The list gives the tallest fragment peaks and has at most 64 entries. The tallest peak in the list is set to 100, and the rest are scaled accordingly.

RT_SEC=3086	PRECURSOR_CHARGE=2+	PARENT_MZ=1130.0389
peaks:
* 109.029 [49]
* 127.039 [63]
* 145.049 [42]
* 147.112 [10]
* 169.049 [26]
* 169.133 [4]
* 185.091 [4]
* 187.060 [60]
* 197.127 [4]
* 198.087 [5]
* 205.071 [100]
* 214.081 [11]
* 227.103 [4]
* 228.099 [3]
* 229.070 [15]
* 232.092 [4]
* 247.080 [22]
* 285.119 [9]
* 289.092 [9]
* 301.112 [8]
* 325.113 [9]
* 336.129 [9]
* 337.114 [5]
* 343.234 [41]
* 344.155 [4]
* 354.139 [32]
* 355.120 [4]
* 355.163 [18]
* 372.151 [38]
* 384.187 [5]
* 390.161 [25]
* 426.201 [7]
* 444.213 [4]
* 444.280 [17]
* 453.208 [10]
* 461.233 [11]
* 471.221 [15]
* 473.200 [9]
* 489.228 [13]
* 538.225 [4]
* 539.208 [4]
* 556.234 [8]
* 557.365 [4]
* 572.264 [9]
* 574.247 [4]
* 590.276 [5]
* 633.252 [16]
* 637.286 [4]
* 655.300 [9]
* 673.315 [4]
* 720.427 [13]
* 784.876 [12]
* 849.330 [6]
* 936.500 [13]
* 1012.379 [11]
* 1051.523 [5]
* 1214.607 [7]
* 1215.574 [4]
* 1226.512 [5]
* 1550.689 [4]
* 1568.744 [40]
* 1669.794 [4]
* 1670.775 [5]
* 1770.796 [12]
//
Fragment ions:
y1 147.112
y3 343.234
y4 444.280
y5 557.365
y6 720.427
y8 936.500
y9 1051.523
y13 1568.744
y13(2+) 784.876
y14 1669.794
b3 232.092
b5 390.161
b6 489.228
b7 590.276
b3-18 214.081
b4-18 301.112
b5-18 372.151
b6-18 471.221
b7-18 572.264
b8-18 673.315
a6 461.233
int PEQ 355.163
int PEQYD 633.252
Interpretation: SSGSAVTTPEQYDSEYLTPVK
Reliability: near certain
Elemental formula: C98H151N23O38
Monoisotopic mass: 2258.0590 Da
Explained intensity: 36%
Bonds covered: 12 of 20
Observed mass: 2258.063 Da
Cleavage: one end was not made by the enzyme

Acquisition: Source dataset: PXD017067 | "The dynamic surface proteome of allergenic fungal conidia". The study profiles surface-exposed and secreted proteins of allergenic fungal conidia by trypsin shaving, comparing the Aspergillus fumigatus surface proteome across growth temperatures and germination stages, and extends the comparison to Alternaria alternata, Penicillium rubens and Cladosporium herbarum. The proteins were cleaved with trypsin. Instrument of acquisition: Q Exactive.